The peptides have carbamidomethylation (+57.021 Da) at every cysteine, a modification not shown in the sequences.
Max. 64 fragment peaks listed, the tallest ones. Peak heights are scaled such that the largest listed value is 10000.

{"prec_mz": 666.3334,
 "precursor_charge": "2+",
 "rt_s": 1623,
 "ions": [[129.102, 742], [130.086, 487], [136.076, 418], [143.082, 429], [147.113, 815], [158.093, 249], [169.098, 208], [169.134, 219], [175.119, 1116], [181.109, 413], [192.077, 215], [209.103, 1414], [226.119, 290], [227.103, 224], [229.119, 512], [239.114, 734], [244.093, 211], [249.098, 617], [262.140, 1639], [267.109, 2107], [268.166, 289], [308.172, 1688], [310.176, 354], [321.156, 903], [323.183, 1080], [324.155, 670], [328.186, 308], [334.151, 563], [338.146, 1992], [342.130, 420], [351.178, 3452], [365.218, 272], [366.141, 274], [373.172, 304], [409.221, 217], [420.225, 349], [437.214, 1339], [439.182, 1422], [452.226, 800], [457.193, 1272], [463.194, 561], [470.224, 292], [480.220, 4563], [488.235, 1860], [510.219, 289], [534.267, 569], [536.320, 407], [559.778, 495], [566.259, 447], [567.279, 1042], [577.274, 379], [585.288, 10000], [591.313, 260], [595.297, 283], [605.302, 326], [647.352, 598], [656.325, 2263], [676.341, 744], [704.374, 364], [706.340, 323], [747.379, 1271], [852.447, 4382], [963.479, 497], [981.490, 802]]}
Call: (carb)-VAHEPVAPPEDK, 99%
Modifications: carbamylation on the N-terminus
Molecular formula: C58H90N16O20
Monoisotopic mass: 1330.6517 Da
Precursor error: +0.4 ppm
Source protein: Phosphatidate cytidylyltransferase 2 (CDS2, O95674)
Organism: Homo sapiens
Measured neutral mass: 1330.652 Da
Residues the ladder does not order: P9-E10
Assignments: 129.102 (y(1)-H2O+) | 130.086 (y(1)-NH3+) | 143.082 (b(1)+) | 147.113 (y(1)+) | 169.098 (internal-AP) | 181.109 (internal-AH-CO) | 209.103 (internal-AH) | 227.103 (internal-EP) | 239.114 (internal-HE-CO) | 249.098 (internal-HE-H2O) | 262.140 (y(2)+) | 267.109 (internal-HE) | 268.166 (internal-PVA) | 323.183 (a(3)+) | 324.155 (internal-PPE) | 338.146 (internal-AHE) | 342.130 (internal-PED) | 351.178 (b(3)+) | 365.218 (internal-PVAP) | 373.172 (y(3)-H2O+) | 439.182 (internal-PPED) | 452.226 (a(4)+) | 470.224 (y(4)-H2O+) | 480.220 (b(4)+) | 488.235 (y(4)+) | 559.778 (y(10)++) | 567.279 (y(5)-H2O+) | 577.274 (b(5)+) | 585.288 (y(5)+) | 591.313 (internal-PVAPPE) | 595.297 (y(11)++) | 656.325 (y(6)+) | 676.341 (b(6)+) | 747.379 (b(7)+) | 852.447 (y(8)+) | 963.479 (y(9)-H2O+) | 981.490 (y(9)+)

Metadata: Sample from Homo sapiens. The sample: clinical group: histologically normal; time: adult; material: CD4+ T cells; extract: basic reversed-phase peptide fractionation; method: basic reversed-phase fractionation, LTQ Orbitrap Elite; fraction: 06. The enzyme used for digestion was trypsin. MS/MS fragmentation: HCD.